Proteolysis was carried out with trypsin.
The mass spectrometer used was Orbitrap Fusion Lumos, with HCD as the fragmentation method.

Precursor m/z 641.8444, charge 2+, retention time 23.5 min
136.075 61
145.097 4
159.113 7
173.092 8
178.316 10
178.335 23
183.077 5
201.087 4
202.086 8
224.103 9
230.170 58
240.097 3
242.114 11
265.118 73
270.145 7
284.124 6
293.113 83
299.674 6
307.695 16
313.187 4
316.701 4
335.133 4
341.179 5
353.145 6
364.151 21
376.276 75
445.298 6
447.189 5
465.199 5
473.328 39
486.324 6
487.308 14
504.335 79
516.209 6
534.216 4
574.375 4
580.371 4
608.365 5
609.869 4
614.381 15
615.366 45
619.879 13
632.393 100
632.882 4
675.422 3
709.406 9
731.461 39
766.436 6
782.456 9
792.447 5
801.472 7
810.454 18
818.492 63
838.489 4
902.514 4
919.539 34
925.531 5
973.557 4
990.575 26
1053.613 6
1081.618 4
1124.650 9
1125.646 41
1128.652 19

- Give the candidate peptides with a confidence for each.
  YEATSVQQK[+229.1629]
ID confidence: 99%
Other possibilities: nothing close

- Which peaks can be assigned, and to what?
  * 136.075 = Imm-Y
* 145.097 = internal AT-CO
* 173.092 = internal AT
* 183.077 = internal EA-H2O
* 201.087 = internal EA
* 230.170 = whole tag
* 265.118 = a2
* 293.113 = b2
* 364.151 = b3
* 376.276 = y1
* 447.189 = b4-H2O
* 465.199 = b4
* 486.324 = y2-H2O
* 487.308 = y2-NH3
* 504.335 = y2
* 534.216 = b5-H2O
* 614.381 = y3-H2O
* 615.366 = y3-NH3
* 632.393 = y3
* 731.461 = y4
* 801.472 = y5-NH3
* 818.492 = y5
* 902.514 = y6-NH3
* 919.539 = y6
* 973.557 = y7-NH3
* 990.575 = y7

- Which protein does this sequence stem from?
  Torsin-1A-interacting protein 1 (TOR1AIP1, Q5JTV8), residues 203 to 211.

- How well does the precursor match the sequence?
  The expected m/z is 641.8457, making the error -2.0 ppm.